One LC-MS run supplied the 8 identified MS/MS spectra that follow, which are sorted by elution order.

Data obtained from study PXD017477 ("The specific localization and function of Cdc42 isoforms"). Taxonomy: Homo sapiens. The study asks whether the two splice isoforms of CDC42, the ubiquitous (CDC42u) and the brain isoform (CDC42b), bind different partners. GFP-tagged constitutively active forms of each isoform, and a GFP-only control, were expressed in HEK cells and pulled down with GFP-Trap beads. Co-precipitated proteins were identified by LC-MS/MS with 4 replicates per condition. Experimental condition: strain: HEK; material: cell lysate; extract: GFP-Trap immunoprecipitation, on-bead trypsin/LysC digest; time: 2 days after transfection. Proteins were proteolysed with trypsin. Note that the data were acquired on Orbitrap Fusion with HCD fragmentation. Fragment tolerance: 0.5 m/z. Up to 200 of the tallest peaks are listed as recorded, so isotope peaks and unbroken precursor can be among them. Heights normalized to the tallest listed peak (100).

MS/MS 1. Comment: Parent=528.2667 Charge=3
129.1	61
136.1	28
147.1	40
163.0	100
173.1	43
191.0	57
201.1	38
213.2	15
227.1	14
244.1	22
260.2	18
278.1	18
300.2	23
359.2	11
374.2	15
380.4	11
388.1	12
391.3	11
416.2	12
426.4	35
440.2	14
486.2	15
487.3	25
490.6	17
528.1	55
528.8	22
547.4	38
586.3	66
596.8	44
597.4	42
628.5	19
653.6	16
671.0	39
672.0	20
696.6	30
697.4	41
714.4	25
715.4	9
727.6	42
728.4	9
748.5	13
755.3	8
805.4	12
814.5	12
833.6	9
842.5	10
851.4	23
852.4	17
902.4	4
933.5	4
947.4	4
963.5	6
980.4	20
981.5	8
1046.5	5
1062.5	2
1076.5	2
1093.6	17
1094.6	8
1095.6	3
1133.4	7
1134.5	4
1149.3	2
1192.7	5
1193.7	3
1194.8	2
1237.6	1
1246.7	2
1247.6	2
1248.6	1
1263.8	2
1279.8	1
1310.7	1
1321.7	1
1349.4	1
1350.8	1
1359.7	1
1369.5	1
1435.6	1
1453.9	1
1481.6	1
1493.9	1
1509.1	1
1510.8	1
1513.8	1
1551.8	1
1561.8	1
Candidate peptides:
1) SCSLVLEHQPDNIK	0.90
Neutral mass: 1581.778 Da
Peak annotations:
y1-H2O: 129.1
y1: 147.1
a2: 163.0
b2: 191.0
y2: 260.2
b3: 278.1
y3: 374.2
b4: 391.3
y7(2+): 426.4
y9(2+): 547.4
y5: 586.3
y10(2+): 596.8
y11(2+) or b12-H2O(2+): 653.6
y12(2+): 696.6
y6: 714.4
y6 isotope: 715.4
y13(2+): 748.5
y7: 851.4
y8-NH3: 963.5
y8: 980.4
y8 isotope: 981.5
y9: 1093.6
y10: 1192.7
y10 isotope: 1193.7

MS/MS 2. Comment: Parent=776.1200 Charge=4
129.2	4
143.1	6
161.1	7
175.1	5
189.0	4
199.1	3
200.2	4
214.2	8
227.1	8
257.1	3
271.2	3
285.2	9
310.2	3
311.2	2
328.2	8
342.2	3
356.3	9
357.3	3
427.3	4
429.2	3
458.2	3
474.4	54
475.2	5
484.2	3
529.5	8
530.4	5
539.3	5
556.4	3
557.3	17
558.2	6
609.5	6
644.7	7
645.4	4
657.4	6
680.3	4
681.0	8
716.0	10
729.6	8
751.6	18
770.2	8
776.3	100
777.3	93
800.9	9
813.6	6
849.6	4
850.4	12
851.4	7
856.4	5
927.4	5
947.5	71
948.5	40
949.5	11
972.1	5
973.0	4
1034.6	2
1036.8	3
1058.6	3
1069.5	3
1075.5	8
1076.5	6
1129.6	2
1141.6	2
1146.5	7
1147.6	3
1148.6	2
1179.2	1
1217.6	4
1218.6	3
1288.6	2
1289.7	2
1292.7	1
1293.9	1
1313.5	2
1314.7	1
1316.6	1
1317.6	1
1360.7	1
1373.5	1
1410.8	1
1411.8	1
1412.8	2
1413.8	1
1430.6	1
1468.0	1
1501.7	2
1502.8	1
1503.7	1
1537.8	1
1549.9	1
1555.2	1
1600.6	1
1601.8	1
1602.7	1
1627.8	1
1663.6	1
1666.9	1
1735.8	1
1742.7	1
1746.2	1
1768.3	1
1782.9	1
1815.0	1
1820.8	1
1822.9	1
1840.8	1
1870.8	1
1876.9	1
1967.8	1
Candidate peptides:
1) GMPETTQPDKQCGQVAAAAAAQPPASHGPER	0.90
Neutral mass: 3100.451 Da
Peak annotations:
a2: 161.1
y1: 175.1
b2: 189.0
y4: 458.2
y9(2+): 474.4
y12(2+): 609.5
y13(2+): 644.7
y14(2+): 680.3
y15(2+) or y22(3+): 716.0
y16(2+) or b14(2+): 751.6
y17(2+) or b15(2+): 800.9
y8: 850.4
y8 isotope: 851.4
y9: 947.5
y9 isotope: 948.5
y29(3+): 972.1
y10-NH3: 1058.6
y10: 1075.5
y10 isotope: 1076.5
y11-NH3: 1129.6
y11: 1146.5
y11 isotope: 1147.6
y24(2+): 1179.2
y12: 1217.6
y12 isotope: 1218.6
y15-H2O: 1412.8
y15-H2O isotope: 1413.8

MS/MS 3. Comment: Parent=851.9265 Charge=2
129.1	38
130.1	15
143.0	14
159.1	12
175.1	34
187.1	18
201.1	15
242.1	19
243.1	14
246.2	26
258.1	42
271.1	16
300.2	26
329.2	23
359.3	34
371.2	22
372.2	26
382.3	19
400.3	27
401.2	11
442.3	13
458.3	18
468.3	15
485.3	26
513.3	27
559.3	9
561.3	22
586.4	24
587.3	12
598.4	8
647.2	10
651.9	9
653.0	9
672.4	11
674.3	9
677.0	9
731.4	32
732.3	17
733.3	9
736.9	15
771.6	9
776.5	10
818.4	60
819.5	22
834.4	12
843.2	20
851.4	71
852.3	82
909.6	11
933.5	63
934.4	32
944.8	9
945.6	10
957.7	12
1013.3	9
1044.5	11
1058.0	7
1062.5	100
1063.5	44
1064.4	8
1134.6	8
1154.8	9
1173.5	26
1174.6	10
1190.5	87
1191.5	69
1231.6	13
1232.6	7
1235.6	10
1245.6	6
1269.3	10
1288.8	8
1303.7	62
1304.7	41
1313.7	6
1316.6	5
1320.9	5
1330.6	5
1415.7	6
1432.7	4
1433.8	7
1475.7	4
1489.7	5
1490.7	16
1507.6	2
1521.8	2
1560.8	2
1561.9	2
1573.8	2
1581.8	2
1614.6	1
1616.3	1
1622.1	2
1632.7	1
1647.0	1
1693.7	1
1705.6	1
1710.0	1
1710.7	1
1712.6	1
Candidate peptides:
1) AAAGELQEDSGLCVLAR	0.90
Neutral mass: 1701.838 Da
Peak annotations:
b2: 143.0
y1: 175.1
y2: 246.2
b4: 271.1
y3: 359.3
a5: 372.2
b5-H2O: 382.3
b5: 400.3
y4: 458.3
a6: 485.3
b6: 513.3
y5: 561.3
y6: 674.3
y7: 731.4
y7 isotope: 732.3
y8: 818.4
y8 isotope: 819.5
precursor-H2O(2+): 843.2
y9: 933.5
y9 isotope: 934.4
y10-H2O: 1044.5
y10: 1062.5
y10 isotope: 1063.5
y11-NH3: 1173.5
y11-NH3 isotope: 1174.6
y11: 1190.5
y11 isotope: 1191.5
b13: 1245.6
y12: 1303.7
y12 isotope: 1304.7
a14: 1316.6
y13-NH3: 1415.7
y13: 1432.7
y14: 1489.7
y15: 1560.8
y15 isotope: 1561.9

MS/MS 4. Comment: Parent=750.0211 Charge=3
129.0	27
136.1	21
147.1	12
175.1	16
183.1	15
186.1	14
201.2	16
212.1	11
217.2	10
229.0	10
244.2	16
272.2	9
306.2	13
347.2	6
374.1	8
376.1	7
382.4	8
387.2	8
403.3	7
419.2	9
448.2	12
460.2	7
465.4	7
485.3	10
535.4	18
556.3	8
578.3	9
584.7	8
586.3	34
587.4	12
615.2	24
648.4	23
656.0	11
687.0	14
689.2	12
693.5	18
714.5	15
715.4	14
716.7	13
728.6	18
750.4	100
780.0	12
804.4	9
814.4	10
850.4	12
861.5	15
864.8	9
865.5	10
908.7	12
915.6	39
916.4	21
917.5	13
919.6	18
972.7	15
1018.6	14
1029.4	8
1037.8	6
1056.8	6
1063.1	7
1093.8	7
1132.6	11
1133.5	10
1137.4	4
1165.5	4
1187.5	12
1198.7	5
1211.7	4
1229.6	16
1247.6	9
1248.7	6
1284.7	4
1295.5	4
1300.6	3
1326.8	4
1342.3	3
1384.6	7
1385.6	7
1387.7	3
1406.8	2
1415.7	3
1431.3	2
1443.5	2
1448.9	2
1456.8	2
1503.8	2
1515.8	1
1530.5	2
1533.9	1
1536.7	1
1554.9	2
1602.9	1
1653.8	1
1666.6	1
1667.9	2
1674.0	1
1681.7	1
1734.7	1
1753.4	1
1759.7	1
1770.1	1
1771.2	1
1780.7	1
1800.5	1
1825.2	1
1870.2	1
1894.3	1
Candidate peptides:
1) ACMLTTATAHDGDVNVISWSR	0.90
Neutral mass: 2247.041 Da
Peak annotations:
a2: 147.1
b2 or y1: 175.1
b3: 306.2
b4: 419.2
y3: 448.2
y4: 535.4
b12-H2O(2+): 578.3
y5: 648.4
y13(2+): 728.6
y15(2+): 814.4
y7: 861.5
y16(2+): 864.8
y17(2+): 915.6
y10: 1132.6
y10 isotope: 1133.5
y11: 1247.6
y11 isotope: 1248.7
y12: 1384.6
y12 isotope: 1385.6
b14: 1387.7

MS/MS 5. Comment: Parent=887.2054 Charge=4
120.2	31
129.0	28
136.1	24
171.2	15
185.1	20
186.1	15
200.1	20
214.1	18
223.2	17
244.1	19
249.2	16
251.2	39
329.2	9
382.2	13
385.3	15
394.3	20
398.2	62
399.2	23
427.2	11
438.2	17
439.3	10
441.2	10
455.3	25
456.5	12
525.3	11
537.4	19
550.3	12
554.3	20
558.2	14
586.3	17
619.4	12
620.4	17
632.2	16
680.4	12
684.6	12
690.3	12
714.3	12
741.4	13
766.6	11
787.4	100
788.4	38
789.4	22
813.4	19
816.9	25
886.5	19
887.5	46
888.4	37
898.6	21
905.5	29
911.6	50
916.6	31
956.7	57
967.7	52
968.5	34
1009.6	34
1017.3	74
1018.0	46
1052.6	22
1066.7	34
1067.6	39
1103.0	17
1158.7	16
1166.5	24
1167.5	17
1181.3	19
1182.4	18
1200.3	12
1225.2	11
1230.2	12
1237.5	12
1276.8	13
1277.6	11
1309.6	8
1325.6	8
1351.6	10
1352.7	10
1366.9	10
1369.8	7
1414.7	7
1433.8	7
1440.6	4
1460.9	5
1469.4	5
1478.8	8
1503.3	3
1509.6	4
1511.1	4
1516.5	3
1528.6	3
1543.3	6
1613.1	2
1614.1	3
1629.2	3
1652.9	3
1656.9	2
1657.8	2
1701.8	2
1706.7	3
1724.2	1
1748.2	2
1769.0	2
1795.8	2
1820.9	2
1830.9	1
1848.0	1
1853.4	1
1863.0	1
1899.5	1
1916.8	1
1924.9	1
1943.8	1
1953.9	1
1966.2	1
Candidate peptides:
1) AVGNIVTGTDEQTQVVLNCDVLSHFPNLLSHPK	0.90
Neutral mass: 3544.792 Da
Peak annotations:
immonium F: 120.2
y1-H2O: 129.0
b2: 171.2
a3: 200.1
y2: 244.1
a5: 427.2
b5-NH3: 438.2
b5: 455.3
b6-NH3: 537.4
b6: 554.3
b9: 813.4
y8: 905.5
y17(2+): 967.7
y18(2+): 1017.3
y9: 1052.6
y19(2+): 1066.7
y21(2+): 1181.3
y11: 1276.8
y11 isotope: 1277.6
y23(2+): 1309.6
b26(2+): 1369.8
b14: 1414.7
y15: 1706.7
y16: 1820.9

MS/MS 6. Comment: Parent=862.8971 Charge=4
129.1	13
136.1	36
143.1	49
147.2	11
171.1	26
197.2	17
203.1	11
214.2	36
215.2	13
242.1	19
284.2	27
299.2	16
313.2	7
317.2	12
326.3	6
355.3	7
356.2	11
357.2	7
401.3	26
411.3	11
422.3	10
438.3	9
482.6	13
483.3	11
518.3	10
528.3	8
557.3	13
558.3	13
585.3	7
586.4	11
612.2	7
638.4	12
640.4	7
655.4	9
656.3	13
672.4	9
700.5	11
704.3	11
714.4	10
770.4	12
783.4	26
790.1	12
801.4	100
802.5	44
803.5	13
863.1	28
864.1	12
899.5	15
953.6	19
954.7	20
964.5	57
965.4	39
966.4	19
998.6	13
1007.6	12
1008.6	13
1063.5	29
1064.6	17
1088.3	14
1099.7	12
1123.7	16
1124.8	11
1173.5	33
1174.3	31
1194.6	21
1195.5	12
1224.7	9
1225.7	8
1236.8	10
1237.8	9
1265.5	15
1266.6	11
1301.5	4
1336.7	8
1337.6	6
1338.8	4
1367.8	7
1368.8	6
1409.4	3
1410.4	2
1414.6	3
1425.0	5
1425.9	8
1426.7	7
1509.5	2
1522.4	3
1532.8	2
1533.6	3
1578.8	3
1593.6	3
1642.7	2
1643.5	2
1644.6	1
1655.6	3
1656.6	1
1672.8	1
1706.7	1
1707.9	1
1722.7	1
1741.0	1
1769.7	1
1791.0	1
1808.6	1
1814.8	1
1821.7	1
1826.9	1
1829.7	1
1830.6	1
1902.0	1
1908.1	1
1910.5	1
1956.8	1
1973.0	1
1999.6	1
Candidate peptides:
1) AVQGMLDFDYVCSRDEPSVAAMVYPFTGDHK	0.90
Neutral mass: 3447.559 Da
Peak annotations:
y1-H2O: 129.1
immonium Y: 136.1
a2: 143.1
y1: 147.2
b2: 171.1
y2: 284.2
b3: 299.2
b4: 356.2
y7(2+): 401.3
y4-H2O: 438.3
y5: 557.3
y6: 704.3
y21(3+): 770.4
y7-H2O: 783.4
y7: 801.4
y7 isotope: 802.5
y8: 964.5
y8 isotope: 965.4
b18-H2O(2+): 998.6
b18(2+): 1007.6
y9: 1063.5
y9 isotope: 1064.6
y10: 1194.6
y10 isotope: 1195.5
y22(2+): 1236.8
y11: 1265.5
y11 isotope: 1266.6
y12: 1336.7
y12 isotope: 1337.6
y24(2+): 1367.8
y25(2+): 1425.0
b30-H2O(2+): 1642.7
b16: 1829.7
b16 isotope: 1830.6

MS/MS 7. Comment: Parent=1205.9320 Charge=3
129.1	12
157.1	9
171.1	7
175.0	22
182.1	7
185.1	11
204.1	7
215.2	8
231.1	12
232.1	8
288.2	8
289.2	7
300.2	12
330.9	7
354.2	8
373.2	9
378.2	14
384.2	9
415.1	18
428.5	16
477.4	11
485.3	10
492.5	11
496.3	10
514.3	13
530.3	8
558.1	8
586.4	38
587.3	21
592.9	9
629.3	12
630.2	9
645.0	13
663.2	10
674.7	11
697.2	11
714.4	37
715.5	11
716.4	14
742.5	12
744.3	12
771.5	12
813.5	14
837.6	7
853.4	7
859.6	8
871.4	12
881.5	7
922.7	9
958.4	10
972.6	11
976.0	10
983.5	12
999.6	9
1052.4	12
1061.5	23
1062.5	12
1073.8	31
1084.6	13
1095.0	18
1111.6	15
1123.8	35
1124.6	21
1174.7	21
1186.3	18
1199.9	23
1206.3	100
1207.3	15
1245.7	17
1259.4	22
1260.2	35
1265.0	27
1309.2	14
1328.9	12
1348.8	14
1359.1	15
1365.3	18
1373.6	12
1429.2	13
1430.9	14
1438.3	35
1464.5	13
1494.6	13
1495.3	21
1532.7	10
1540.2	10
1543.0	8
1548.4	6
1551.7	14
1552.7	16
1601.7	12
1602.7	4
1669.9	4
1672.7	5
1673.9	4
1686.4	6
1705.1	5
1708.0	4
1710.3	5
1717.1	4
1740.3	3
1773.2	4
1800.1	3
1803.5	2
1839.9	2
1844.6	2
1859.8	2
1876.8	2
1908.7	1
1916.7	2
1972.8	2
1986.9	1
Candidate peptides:
1) LADDVDLEQVANETHGHVGADLAALCSEAALQAIR	0.90
Neutral mass: 3614.774 Da
Peak annotations:
a2 or y1-H2O: 157.1
y1: 175.0
b2: 185.1
y2: 288.2
b3: 300.2
b4: 415.1
b5-H2O: 496.3
b5: 514.3
b6: 629.3
y7: 742.5
y8 or b8: 871.4
y9: 958.4
b18(2+): 972.6
y20(2+): 983.5
b9: 999.6
y21(2+): 1052.4
y10: 1061.5
y10 isotope: 1062.5
y11: 1174.7
b23(2+): 1186.3
precursor-H2O(3+): 1199.9
y12: 1245.7
y25(2+): 1259.4
y26(2+): 1309.2
y27(2+) or b27(2+): 1373.6
y29(2+): 1494.6
y30-H2O(2+): 1543.0
y30(2+): 1551.7
y31(2+): 1601.7
y17: 1672.7
b17: 1844.6
y19: 1908.7

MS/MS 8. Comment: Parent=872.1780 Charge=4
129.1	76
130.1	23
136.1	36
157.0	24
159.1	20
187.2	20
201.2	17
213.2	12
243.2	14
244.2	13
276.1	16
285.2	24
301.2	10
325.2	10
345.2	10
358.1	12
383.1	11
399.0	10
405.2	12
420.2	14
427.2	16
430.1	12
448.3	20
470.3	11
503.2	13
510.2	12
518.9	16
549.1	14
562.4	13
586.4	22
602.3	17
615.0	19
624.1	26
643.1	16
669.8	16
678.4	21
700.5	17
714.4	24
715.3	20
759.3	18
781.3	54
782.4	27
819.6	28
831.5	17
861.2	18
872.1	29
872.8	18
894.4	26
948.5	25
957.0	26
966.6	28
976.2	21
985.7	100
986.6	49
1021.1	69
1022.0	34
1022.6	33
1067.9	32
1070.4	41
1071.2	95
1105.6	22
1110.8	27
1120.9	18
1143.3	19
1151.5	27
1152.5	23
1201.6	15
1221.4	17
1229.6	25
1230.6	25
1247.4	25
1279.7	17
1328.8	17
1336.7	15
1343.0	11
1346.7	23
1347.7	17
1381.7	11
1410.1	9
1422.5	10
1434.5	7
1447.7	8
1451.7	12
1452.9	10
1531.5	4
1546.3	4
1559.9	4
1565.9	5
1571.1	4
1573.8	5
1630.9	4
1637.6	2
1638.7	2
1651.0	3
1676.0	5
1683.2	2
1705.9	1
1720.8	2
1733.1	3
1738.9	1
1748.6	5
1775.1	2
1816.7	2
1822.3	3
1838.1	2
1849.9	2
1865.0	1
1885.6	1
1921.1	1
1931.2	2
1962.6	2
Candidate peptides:
1) GVQYLNEIKDSVVAGFQWATKEGALCEENMR	0.90
Neutral mass: 3484.683 Da
Peak annotations:
a2: 129.1
immonium Y: 136.1
b2: 157.0
immonium W: 159.1
b3: 285.2
y3: 420.2
b4-H2O: 430.1
b4: 448.3
y4: 549.1
y5: 678.4
y19(3+) or b13-H2O(2+): 714.4
y6: 781.3
y6 isotope: 782.4
y14(2+): 819.6
b16(2+): 861.2
y7: 894.4
y16(2+): 957.0
y17(2+): 985.7
y18(2+): 1021.1
y9: 1022.6
y28(3+): 1067.9
y19(2+): 1070.4
y10: 1151.5
y10 isotope: 1152.5
y22(2+): 1221.4
b11-H2O: 1229.6
b11-NH3: 1230.6
b11: 1247.4
y11: 1279.7
b12: 1346.7
b12 isotope: 1347.7
y13-NH3: 1434.5
y13: 1451.7
b15: 1573.8
y14: 1637.6
y14 isotope: 1638.7
b16: 1720.8